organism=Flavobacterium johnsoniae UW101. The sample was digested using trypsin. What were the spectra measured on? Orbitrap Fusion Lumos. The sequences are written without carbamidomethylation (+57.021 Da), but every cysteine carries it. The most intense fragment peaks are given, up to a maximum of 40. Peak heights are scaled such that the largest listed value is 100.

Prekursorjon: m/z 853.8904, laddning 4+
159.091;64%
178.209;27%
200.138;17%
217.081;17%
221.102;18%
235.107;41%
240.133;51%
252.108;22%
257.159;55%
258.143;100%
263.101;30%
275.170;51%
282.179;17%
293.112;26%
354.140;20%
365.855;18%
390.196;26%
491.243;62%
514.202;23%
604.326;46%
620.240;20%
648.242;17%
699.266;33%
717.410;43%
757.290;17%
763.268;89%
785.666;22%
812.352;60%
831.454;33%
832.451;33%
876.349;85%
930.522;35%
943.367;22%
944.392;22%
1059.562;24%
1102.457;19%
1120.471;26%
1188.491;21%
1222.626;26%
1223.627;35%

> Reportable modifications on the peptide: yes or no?
Yep: oxidation on M3.

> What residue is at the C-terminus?
Lysine, written K.

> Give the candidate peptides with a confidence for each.
DFM(ox)HTDIPFWHNFDNEKYEVNLLTDQK
Conf.: high

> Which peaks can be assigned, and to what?
159.091 = imm. W, 217.081 = internal-TD, 235.107 = a_2, 252.108 = internal-HN, 257.159 = y_2-H2O, 258.143 = y_2-NH3, 263.101 = b_2, 275.170 = y_2, 293.112 = internal-YE, 354.140 = internal-HTD, 390.196 = y_3, 491.243 = y_4, 514.202 = internal-HNFD, 604.326 = y_5, 648.242 = b_5, 699.266 = b_6-CH4SO, 717.410 = y_6, 763.268 = b_6, 812.352 = b_7-CH4SO, 831.454 = y_7, 832.451 = y_7+i, 876.349 = b_7, 930.522 = y_8, 1059.562 = y_9, 1102.457 = b_9-H2O, 1120.471 = b_9, 1222.626 = y_10, 1223.627 = y_10+i

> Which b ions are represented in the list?
b2, b5, b6, b7 and b9.

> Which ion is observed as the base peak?
That's y_2-NH3 at m/z 258.143, in other words the last 2 residues (QK), charge 1+ after loss of ammonia.

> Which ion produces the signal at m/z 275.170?
Assignment for m/z 275.170: y_2, i.e. the last 2 residues (QK), charge 1+.